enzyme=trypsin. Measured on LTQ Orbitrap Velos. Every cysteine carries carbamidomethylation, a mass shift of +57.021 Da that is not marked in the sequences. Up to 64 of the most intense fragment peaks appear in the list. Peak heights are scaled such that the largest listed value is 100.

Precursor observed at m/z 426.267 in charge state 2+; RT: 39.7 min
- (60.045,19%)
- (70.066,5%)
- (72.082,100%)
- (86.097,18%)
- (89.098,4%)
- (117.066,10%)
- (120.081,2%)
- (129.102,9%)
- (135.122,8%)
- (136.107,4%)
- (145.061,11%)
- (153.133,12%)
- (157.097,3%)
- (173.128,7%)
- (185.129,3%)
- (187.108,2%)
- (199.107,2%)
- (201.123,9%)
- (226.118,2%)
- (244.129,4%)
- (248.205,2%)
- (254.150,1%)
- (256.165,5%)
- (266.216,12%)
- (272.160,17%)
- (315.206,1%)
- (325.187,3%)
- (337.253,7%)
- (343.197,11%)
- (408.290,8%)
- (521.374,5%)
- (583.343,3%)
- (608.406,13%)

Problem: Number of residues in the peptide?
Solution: Residues: 9.

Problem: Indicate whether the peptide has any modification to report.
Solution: Modified: yes (a heavy SILAC label on K9).

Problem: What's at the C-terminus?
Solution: Lysine [K].

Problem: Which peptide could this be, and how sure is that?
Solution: SGVSLAALK[+6.0201]
Chance of being right: 0.99

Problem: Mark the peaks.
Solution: 60.045 is a1+ | 72.082 is imm(V) | 86.097 is imm(L/I) | 117.066 is a2+ | 129.102 is GV-CO internal | 135.122 is y1-H2O+ | 136.107 is y1-NH3+ | 145.061 is b2+ | 153.133 is y1+ | 157.097 is GV internal | 173.128 is SL-CO internal | 185.129 is LA internal | 187.108 is VS internal | 201.123 is SL internal | 226.118 is b3-H2O+ | 244.129 is b3+ | 248.205 is y2-H2O+ | 254.150 is SLA-H2O internal | 256.165 is LAA internal | 266.216 is y2+ | 272.160 is SLA internal | 337.253 is y3+ | 343.197 is SLAA internal | 408.290 is y4+ | 521.374 is y5+ | 608.406 is y6+

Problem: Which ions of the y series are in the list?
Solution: y1, y2, y3, y4, y5 and y6.

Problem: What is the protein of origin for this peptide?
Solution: Histone H1.4 (H1-4, P10412), residues 55 to 63 (shared; other genes: 2).